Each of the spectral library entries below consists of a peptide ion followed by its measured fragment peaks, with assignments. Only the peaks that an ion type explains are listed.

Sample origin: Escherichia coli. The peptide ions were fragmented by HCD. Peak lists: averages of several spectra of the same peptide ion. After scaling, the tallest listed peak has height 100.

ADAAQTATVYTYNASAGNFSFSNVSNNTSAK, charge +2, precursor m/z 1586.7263
{218.15, 6} "y2"
{258.11, 25} "b3"
{271.14, 9} "internal AAQ"
{305.18, 18} "y3"
{311.13, 6} "b4-H2O"
{329.15, 20} "b4"
{386.17, 7} "internal DAAQ"
{406.23, 15} "y4"
{457.20, 20} "b5"
{469.20, 8} "internal FSFS"
{520.27, 20} "y5"
{540.24, 21} "b6-H2O"
{541.24, 9} "b6-H2O 13C"
{558.25, 24} "b6"
{611.28, 20} "b7-H2O"
{629.29, 18} "b7"
{634.32, 24} "y6"
{704.33, 10} "y7-NH3"
{712.33, 47} "b8-H2O"
{721.35, 100} "y7"
{730.34, 17} "b8"
{811.40, 49} "b9-H2O"
{820.42, 25} "y8"
{829.40, 17} "b9"
{934.46, 25} "y9"
{974.46, 14} "b10-H2O"
{992.47, 10} "b10"
{1021.49, 56} "y10"
{1075.51, 13} "b11-H2O"
{1168.56, 29} "y11"
{1238.57, 13} "b12-H2O"
{1255.59, 51} "y12"
{1402.66, 29} "y13"
{1441.66, 14} "b14"
{1516.71, 16} "y14"
{1556.70, 11} "y15-NH3"
{1573.73, 57} "y15"
{1644.76, 34} "y16"
{1714.76, 11} "y17-NH3"
{1731.80, 56} "y17"
{1802.84, 32} "y18"
{1899.86, 12} "b19-H2O"
{1916.89, 43} "y19"
{2079.94, 30} "y20"
{2163.96, 11} "y21-NH3"
{2181.00, 41} "y21"
{2327.02, 20} "y22-NH3"
{2344.05, 58} "y22"
How sure: 99%